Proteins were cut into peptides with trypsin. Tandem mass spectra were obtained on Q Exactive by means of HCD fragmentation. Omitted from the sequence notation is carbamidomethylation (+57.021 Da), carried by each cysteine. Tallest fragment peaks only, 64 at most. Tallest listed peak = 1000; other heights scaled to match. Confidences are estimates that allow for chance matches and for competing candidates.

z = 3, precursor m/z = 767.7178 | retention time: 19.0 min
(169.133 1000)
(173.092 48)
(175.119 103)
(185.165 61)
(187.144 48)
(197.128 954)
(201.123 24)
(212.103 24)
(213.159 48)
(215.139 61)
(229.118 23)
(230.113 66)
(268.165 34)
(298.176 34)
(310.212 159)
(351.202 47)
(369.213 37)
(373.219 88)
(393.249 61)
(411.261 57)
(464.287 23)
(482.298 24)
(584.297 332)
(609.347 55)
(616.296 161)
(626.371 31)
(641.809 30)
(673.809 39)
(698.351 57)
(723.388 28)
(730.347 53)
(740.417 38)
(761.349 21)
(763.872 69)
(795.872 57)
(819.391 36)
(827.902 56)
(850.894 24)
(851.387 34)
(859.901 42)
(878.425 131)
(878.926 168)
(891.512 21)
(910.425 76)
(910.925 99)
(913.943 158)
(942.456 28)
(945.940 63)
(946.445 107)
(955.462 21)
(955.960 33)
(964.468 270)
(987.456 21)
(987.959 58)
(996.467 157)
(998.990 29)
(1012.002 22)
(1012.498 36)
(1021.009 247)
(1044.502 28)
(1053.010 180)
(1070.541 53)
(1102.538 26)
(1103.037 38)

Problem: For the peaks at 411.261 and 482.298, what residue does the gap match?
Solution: Here the gap is 71.037, a match for alanine (A) with its residue mass of 71.037.

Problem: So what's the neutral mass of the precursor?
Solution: Take the m/z, subtract 1.00728, multiply what remains by 3, and you get 2300.132 Da.

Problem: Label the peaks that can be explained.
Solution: [(175.119, "y1"), (373.219, "y3"), (626.371, "y5"), (740.417, "y6"), (616.296, "y10²⁺"), (673.809, "y11²⁺"), (730.347, "y12²⁺"), (795.872, "y13²⁺"), (859.901, "y14²⁺"), (910.425, "y15²⁺"), (945.940, "y16²⁺"), (996.467, "y17²⁺"), (1053.010, "y18²⁺"), (1102.538, "y19²⁺"), (197.128, "b2"), (310.212, "b3"), (411.261, "b4"), (482.298, "b5"), (609.347, "y5-NH3"), (723.388, "y6-NH3"), (584.297, "y10-CH4SO²⁺"), (641.809, "y11-CH4SO²⁺"), (698.351, "y12-CH4SO²⁺"), (763.872, "y13-CH4SO²⁺"), (827.902, "y14-CH4SO²⁺"), (850.894, "y14-H2O²⁺"), (851.387, "y14-NH3²⁺"), (878.425, "y15-CH4SO²⁺"), (913.943, "y16-CH4SO²⁺"), (964.468, "y17-CH4SO²⁺"), (987.456, "y17-H2O²⁺"), (987.959, "y17-NH3²⁺"), (1021.009, "y18-CH4SO²⁺"), (1044.502, "y18-NH3²⁺"), (1070.541, "y19-CH4SO²⁺"), (393.249, "b4-H2O"), (464.287, "b5-H2O"), (955.960, "b17-H2O²⁺"), (169.133, "a2"), (173.092, "internal TA"), (185.165, "internal VI-CO"), (187.144, "internal IT-CO"), (201.123, "internal LD-CO"), (212.103, "internal NP"), (213.159, "internal VI"), (215.139, "internal IT"), (229.118, "internal LD"), (230.113, "internal TQ"), (878.926, "y15-CH4SO²⁺ isotope"), (910.925, "y15²⁺ isotope"), (946.445, "y16²⁺ isotope"), (1103.037, "y19²⁺ isotope")]

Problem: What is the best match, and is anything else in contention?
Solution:
- PVITATQMLDSM[Oxidation]QENPRPTR | 99%

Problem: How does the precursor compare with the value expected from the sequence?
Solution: Referenced to the computed m/z of 767.7157, the error is +2.7 ppm.

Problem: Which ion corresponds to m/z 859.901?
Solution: At m/z 859.901 the ion is y14²⁺, which denotes the last 14 residues (QMLDSMQENPRPTR), charge 2+.

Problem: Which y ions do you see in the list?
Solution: y1, y3, y5, y6, y10, y11, y12, y13, y14, y15, y16, y17, y18 and y19.